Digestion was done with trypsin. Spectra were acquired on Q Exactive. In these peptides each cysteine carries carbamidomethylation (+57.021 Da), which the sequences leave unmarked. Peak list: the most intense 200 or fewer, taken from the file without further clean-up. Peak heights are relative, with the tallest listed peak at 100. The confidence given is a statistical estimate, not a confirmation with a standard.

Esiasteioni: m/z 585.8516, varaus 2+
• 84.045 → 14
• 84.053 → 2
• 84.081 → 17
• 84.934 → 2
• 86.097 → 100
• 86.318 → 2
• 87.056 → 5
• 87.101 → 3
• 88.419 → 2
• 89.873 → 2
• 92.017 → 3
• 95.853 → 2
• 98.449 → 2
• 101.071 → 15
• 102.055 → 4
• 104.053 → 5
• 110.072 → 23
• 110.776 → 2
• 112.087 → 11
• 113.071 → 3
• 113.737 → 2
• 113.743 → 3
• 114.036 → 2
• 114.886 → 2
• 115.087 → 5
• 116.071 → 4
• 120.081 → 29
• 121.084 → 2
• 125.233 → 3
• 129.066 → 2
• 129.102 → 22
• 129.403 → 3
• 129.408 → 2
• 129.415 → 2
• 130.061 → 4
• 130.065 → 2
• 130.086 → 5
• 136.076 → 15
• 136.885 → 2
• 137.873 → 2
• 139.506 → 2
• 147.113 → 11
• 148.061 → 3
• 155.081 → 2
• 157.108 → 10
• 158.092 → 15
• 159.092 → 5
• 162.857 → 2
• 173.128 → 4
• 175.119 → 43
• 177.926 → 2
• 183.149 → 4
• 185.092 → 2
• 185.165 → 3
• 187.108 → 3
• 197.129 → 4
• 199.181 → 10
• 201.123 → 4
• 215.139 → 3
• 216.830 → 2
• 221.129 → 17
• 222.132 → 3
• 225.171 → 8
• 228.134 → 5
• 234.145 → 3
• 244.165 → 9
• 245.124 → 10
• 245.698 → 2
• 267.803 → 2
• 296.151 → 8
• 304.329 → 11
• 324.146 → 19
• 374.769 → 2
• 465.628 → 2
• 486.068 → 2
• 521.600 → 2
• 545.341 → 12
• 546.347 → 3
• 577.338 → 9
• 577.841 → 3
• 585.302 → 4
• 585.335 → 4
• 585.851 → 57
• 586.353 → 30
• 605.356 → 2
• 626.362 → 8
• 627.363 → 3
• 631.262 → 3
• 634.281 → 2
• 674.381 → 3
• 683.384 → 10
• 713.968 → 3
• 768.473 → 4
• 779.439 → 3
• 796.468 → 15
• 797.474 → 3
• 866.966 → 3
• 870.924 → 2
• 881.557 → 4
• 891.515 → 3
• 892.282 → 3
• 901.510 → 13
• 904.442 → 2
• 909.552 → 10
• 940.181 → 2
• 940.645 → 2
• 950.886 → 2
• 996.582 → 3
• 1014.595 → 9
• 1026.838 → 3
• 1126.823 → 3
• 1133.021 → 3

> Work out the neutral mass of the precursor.
Neutral mass = 2 × (m/z − 1.00728) = 1169.689 Da.

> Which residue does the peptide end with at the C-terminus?
Arginine, symbol R.

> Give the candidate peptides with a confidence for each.
RINLEGILSR
Posterior probability: 99%
Alternative assignments: none in contention

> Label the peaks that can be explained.
84.05 -> Imm-E-H2O; 86.10 -> Imm-L/I; 87.06 -> Imm-N; 87.10 -> Imm-L/I M+1; 102.06 -> Imm-E; 112.09 -> Imm-R-NH3; 157.11 -> y1-H2O; 158.09 -> y1-NH3; 175.12 -> y1; 245.12 -> y2-NH3; 545.34 -> y5; 546.35 -> y5 M+1; 577.34 -> precursor-NH3(2+); 577.84 -> precursor-NH3(2+) M+1; 585.85 -> precursor(2+); 586.35 -> precursor(2+) M+1; 626.36 -> b5; 627.36 -> b5 M+1; 674.38 -> y6; 683.38 -> b6; 768.47 -> a7; 779.44 -> b7-NH3; 796.47 -> b7; 797.47 -> b7 M+1; 881.56 -> a8; 901.51 -> y8; 909.55 -> b8; 996.58 -> b9; 1014.60 -> y9

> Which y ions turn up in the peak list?
y1, y5, y6, y8 and y9.